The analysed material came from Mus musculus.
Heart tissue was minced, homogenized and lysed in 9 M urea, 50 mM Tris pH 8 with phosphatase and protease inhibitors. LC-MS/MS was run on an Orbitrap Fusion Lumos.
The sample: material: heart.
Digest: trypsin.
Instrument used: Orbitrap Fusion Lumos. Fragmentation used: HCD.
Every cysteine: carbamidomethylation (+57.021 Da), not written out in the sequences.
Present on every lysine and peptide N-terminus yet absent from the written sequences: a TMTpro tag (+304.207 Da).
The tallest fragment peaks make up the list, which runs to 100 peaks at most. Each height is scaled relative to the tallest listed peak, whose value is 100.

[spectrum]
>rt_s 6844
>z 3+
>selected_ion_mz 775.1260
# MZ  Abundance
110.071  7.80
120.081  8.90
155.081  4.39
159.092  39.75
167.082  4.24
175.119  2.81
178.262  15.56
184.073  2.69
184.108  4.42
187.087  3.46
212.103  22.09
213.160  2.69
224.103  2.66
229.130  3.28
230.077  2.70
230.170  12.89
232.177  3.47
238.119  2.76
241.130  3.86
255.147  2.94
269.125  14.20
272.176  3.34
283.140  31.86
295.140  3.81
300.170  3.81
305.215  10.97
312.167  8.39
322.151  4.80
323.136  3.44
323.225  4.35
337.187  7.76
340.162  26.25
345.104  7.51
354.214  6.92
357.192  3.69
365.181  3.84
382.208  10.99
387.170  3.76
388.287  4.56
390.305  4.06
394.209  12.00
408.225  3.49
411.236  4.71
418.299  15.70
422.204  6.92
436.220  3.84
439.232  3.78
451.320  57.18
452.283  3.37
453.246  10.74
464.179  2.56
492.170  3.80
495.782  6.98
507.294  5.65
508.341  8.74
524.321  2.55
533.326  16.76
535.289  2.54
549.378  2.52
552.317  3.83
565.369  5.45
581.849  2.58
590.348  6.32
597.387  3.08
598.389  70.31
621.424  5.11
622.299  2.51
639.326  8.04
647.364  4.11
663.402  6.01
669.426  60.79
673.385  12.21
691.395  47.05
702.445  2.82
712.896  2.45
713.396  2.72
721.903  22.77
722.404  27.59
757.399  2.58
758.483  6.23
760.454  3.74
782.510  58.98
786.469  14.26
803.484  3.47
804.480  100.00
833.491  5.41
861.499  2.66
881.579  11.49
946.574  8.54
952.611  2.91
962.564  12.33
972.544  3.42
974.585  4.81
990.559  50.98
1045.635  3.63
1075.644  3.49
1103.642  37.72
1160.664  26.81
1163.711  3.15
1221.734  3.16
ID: LDGTIWLGPNAVLAFK 99%
Mods: only the fixed ones; Molecular formula: C98[13C]14H177N21[15N]4O27; Precursor error: -1.5 ppm; Share of listed intensity explained: 70%; Backbone bonds with an ion: 14 of 15; Species: Mus musculus; Observed mass: 2322.356 Da; Order taken from the database: P9-N10
Assignments: 451.320: y1 | 598.389: y2 | 669.426: y3 | 782.510: y4 | 881.579: y5 | 952.611: y6 | 1163.711: y8 | 760.454: y11^2 | 418.299: b1 | 533.326: b2 | 590.348: b3 | 691.395: b4 | 804.480: b5 | 990.559: b6 | 1103.642: b7 | 1160.664: b8 | 673.385: b4-H2O | 786.469: b5-H2O | 972.544: b6-H2O | 390.305: a1 | 663.402: a4 | 962.564: a6 | 1075.644: a7 | 155.081: GP internal | 184.108: PN-CO internal | 212.103: PN internal | 213.160: VL internal | 269.125: GPN internal | 272.176: IW-CO internal | 283.140: PNA internal | 300.170: IW internal | 340.162: GPNA internal | 357.192: WLG internal | 382.208: LGPN internal | 120.081: immonium F | 159.092: immonium W | 305.215: cleaved tag
Likely also present: LLGNMIVIVLGHHLGK (3+), giving 508.341: y2 | 621.424: y3 | 702.445: b4 | 758.483: y4 | 833.491: b5 | 946.574: b6 | 1045.635: b7